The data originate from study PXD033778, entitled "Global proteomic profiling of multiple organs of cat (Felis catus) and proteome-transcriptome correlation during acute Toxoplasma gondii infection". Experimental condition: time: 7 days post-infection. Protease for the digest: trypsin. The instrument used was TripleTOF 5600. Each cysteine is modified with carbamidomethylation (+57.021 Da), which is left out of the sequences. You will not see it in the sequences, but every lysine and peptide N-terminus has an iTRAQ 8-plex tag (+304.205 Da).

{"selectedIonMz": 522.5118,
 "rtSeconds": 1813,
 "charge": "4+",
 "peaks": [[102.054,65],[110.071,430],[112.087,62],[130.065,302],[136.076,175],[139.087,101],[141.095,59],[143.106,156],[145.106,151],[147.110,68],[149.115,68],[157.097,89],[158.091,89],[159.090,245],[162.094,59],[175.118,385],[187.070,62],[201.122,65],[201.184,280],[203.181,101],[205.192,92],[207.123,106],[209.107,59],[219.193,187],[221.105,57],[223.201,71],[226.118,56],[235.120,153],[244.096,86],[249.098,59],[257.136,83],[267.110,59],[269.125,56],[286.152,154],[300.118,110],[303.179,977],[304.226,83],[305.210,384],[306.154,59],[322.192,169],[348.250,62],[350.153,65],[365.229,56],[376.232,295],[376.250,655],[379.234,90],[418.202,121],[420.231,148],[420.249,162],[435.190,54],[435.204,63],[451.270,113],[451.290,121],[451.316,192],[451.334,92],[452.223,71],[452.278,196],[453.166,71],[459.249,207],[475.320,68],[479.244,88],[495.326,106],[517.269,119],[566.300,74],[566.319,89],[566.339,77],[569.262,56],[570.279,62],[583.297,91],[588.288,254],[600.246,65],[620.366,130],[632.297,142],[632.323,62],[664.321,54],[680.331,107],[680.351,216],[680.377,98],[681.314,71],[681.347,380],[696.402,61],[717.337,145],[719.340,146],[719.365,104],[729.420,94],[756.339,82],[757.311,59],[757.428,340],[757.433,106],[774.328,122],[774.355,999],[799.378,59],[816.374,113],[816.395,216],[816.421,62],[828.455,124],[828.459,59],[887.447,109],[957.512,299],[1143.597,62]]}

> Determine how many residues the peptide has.
The peptide is 15 residues long.

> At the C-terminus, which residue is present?
The residue is arginine (R).

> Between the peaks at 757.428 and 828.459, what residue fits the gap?
The separation is 71.031, consistent with alanine (A) at residue mass 71.037.

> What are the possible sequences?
{"AFPHAEWQPSDVDQR": 0.99}

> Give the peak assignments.
imm. E at 102.054, imm. H at 110.071, imm. R-NH3 at 112.087, y1-NH3 at 158.091, imm. W at 159.090, y1 at 175.118, y2-NH3 at 286.152, PSD internal at 300.118, y2 at 303.179, tag ion at 305.210, PHA internal at 306.154, a1 at 348.250, b1 at 376.250, y3 at 418.202, a2 at 495.326, y4 at 517.269, b3 at 620.366, y5 at 632.297, y6 at 719.340, b10-H2O²⁺ at 719.365, b4 at 757.428, y13-NH3²⁺ at 774.355, y7 at 816.395, b5 at 828.459, b6 at 957.512, b7 at 1143.597

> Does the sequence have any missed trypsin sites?
None were missed.

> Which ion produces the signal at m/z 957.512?
m/z 957.512 represents b6, namely the first 6 residues (AFPHAE), charge 1+.

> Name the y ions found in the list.
y1, y2, y3, y4, y5, y6 and y7.

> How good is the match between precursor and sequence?
From the calculated m/z, 522.5117, an error of +0.3 ppm follows.